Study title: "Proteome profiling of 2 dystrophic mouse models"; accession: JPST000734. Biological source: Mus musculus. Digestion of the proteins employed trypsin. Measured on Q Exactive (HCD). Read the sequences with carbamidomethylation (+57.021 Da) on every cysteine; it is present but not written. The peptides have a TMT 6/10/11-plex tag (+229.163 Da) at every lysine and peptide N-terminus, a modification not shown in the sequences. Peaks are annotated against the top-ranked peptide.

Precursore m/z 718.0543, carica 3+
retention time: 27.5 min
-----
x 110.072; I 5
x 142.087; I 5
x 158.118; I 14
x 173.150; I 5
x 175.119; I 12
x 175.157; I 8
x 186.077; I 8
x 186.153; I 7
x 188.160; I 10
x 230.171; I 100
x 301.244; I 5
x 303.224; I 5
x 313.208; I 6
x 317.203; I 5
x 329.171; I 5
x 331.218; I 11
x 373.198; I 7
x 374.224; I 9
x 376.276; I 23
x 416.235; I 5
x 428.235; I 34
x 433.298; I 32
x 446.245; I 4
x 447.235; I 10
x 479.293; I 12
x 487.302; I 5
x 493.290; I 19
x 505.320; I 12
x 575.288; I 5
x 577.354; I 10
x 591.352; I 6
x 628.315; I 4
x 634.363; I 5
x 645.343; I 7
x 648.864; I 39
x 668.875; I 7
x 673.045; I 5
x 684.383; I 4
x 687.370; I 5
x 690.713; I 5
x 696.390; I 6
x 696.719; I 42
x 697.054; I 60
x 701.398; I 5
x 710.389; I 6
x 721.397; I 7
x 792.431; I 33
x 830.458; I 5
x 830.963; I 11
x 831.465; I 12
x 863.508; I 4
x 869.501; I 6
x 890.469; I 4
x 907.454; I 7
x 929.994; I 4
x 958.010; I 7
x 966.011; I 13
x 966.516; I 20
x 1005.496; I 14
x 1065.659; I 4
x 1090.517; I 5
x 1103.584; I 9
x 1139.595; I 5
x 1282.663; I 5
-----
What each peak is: 376.276 y1 +K | 505.320 y2 +E | 634.363 y3 +E | 721.397 y4 +S | 792.431 y5 +A | 907.454 y6 +D | 1103.584 y8 +PV | 830.963 y11++ +GE[+14.0157]K | 428.235 b2-CH4SO | 628.315 b4-CH4SO | 696.719 parent-CH4SO+++ | 230.171 whole tag | 697.054 parent-CH4SO+++ 13C | 831.465 y11++ 13C
Peptide: M[+15.9949]DGE[+14.0157]KPVDASEEK
Conf.: long shot
Not ruled out: none in contention